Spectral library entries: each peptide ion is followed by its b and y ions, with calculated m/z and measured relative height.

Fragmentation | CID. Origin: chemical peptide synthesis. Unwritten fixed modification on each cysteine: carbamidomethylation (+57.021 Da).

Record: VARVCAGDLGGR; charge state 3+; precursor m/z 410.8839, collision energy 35
MZ=145.085|INT=1 y3++
MZ=164.111|INT=1 b3++
MZ=171.113|INT=5 b2+
MZ=175.119|INT=6 y1+
MZ=201.627|INT=11 y4++
MZ=213.645|INT=1 b4++
MZ=232.140|INT=11 y2+
MZ=259.140|INT=4 y5++
MZ=287.651|INT=3 y6++
MZ=289.162|INT=100 y3+
MZ=293.660|INT=11 b5++
MZ=327.214|INT=7 b3+
MZ=329.179|INT=31 b6++
MZ=357.689|INT=18 b7++
MZ=402.246|INT=39 y4+
MZ=403.185|INT=11 y8++
MZ=415.203|INT=4 b8++
MZ=426.282|INT=10 b4+
MZ=452.719|INT=2 y9++
MZ=471.745|INT=50 b9++
MZ=500.256|INT=4 b10++
MZ=517.273|INT=23 y5+
MZ=530.769|INT=29 y10++
MZ=566.288|INT=38 y11++
MZ=574.294|INT=27 y6+
MZ=586.313|INT=8 b5+
MZ=645.331|INT=11 y7+
MZ=657.350|INT=9 b6+
MZ=714.372|INT=5 b7+
MZ=805.362|INT=1 y8+
MZ=829.398|INT=19 b8+
MZ=942.483|INT=1 b9+

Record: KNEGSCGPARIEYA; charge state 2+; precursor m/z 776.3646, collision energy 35
MZ=243.145|INT=1 b2+
MZ=253.118|INT=2 y2+
MZ=372.188|INT=9 b3+
MZ=382.161|INT=2 y3+
MZ=410.222|INT=3 y7++
MZ=429.209|INT=1 b4+
MZ=438.732|INT=1 y8++
MZ=451.195|INT=2 b9++
MZ=495.245|INT=1 y4+
MZ=516.241|INT=10 b5+
MZ=518.748|INT=2 y9++
MZ=529.246|INT=8 b10++
MZ=562.264|INT=3 y10++
MZ=650.309|INT=51 b12++
MZ=651.346|INT=15 y5+
MZ=676.272|INT=3 b6+
MZ=712.317|INT=43 y13++
MZ=731.841|INT=100 b13++
MZ=733.293|INT=4 b7+
MZ=819.436|INT=15 y7+
MZ=830.346|INT=2 b8+
MZ=876.457|INT=23 y8+
MZ=1036.488|INT=21 y9+
MZ=1057.484|INT=23 b10+
MZ=1123.520|INT=17 y10+
MZ=1170.568|INT=5 b11+
MZ=1180.542|INT=61 y11+
MZ=1299.611|INT=3 b12+
MZ=1309.584|INT=34 y12+
MZ=1423.627|INT=45 y13+

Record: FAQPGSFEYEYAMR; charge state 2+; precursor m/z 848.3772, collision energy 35
MZ=306.159|INT=1 y2+
MZ=347.171|INT=10 b3+
MZ=377.197|INT=3 y3+
MZ=444.224|INT=1 b4+
MZ=501.246|INT=1 b5+
MZ=540.260|INT=6 y4+
MZ=554.742|INT=1 y8++
MZ=588.278|INT=3 b6+
MZ=598.258|INT=1 y9++
MZ=626.769|INT=1 y10++
MZ=669.302|INT=4 y5+
MZ=675.295|INT=52 y11++
MZ=735.346|INT=5 b7+
MZ=739.324|INT=22 y12++
MZ=774.843|INT=1 y13++
MZ=832.366|INT=14 y6+
MZ=864.389|INT=22 b8+
MZ=961.408|INT=12 y7+
MZ=1027.452|INT=2 b9+
MZ=1108.477|INT=10 y8+
MZ=1156.495|INT=4 b10+
MZ=1195.509|INT=5 y9+
MZ=1252.530|INT=3 y10+
MZ=1319.558|INT=2 b11+
MZ=1349.583|INT=100 y11+
MZ=1390.595|INT=2 b12+
MZ=1477.642|INT=1 y12+
MZ=1521.635|INT=4 b13+
MZ=1548.679|INT=1 y13+

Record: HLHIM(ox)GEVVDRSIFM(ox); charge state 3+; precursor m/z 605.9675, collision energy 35
MZ=251.150|INT=4 b2+
MZ=313.122|INT=25 y2+
MZ=324.668|INT=10 b5++
MZ=335.173|INT=1 y5++
MZ=353.179|INT=4 b6++
MZ=388.209|INT=3 b3+
MZ=417.700|INT=39 b7++
MZ=426.206|INT=3 y3+
MZ=442.221|INT=7 y7++
MZ=467.234|INT=46 b8++
MZ=501.293|INT=5 b4+
MZ=513.238|INT=7 y4+
MZ=516.768|INT=17 b9++
MZ=556.276|INT=8 y9++
MZ=574.282|INT=22 b10++
MZ=584.787|INT=19 y10++
MZ=648.329|INT=4 b5+
MZ=652.332|INT=11 b11++
MZ=658.305|INT=1 y11++
MZ=669.339|INT=7 y5+
MZ=695.848|INT=12 b12++
MZ=705.350|INT=2 b6+
MZ=714.847|INT=3 y12++
MZ=752.390|INT=89 b13++
MZ=783.376|INT=3 y13++
MZ=784.366|INT=26 y6+
MZ=825.925|INT=100 b14++
MZ=834.393|INT=12 b7+
MZ=839.918|INT=1 y14++
MZ=883.434|INT=29 y7+
MZ=933.461|INT=11 b8+
MZ=982.503|INT=10 y8+
MZ=1032.530|INT=1 b9+
MZ=1111.545|INT=1 y9+
MZ=1147.556|INT=1 b10+
MZ=1168.567|INT=2 y10+
MZ=1390.690|INT=1 b12+

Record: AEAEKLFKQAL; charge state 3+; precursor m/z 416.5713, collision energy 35
MZ=132.102|INT=1 y1+
MZ=201.087|INT=12 b2+
MZ=203.139|INT=1 y2+
MZ=230.150|INT=1 y4++
MZ=272.124|INT=1 b3+
MZ=303.684|INT=1 y5++
MZ=321.676|INT=1 b6++
MZ=331.198|INT=1 y3+
MZ=360.226|INT=1 y6++
MZ=395.211|INT=1 b7++
MZ=401.167|INT=4 b4+
MZ=424.274|INT=2 y7++
MZ=459.258|INT=2 b8++
MZ=459.293|INT=2 y4+
MZ=488.795|INT=3 y8++
MZ=523.287|INT=1 b9++
MZ=524.313|INT=100 y9++
MZ=529.262|INT=1 b5+
MZ=558.806|INT=3 b10++
MZ=588.835|INT=5 y10++
MZ=606.361|INT=1 y5+
MZ=642.346|INT=1 b6+
MZ=719.445|INT=1 y6+
MZ=789.414|INT=1 b7+
MZ=847.540|INT=1 y7+
MZ=917.509|INT=1 b8+

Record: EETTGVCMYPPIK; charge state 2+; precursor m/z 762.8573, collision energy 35
MZ=259.092|INT=10 b2+
MZ=260.197|INT=6 y2+
MZ=357.250|INT=10 y3+
MZ=360.140|INT=4 b3+
MZ=454.302|INT=100 y4+
MZ=461.188|INT=5 b4+
MZ=504.256|INT=27 y8++
MZ=518.209|INT=15 b5+
MZ=583.291|INT=13 y10++
MZ=617.278|INT=38 b6+
MZ=617.366|INT=38 y5+
MZ=633.815|INT=34 y11++
MZ=698.336|INT=89 y12++
MZ=748.406|INT=32 y6+
MZ=777.308|INT=3 b7+
MZ=908.349|INT=70 b8+
MZ=908.437|INT=70 y7+
MZ=1007.505|INT=14 y8+
MZ=1064.527|INT=19 y9+
MZ=1071.412|INT=42 b9+
MZ=1165.574|INT=17 y10+
MZ=1168.465|INT=3 b10+
MZ=1265.518|INT=5 b11+
MZ=1266.622|INT=9 y11+
MZ=1378.602|INT=10 b12+
MZ=1395.665|INT=2 y12+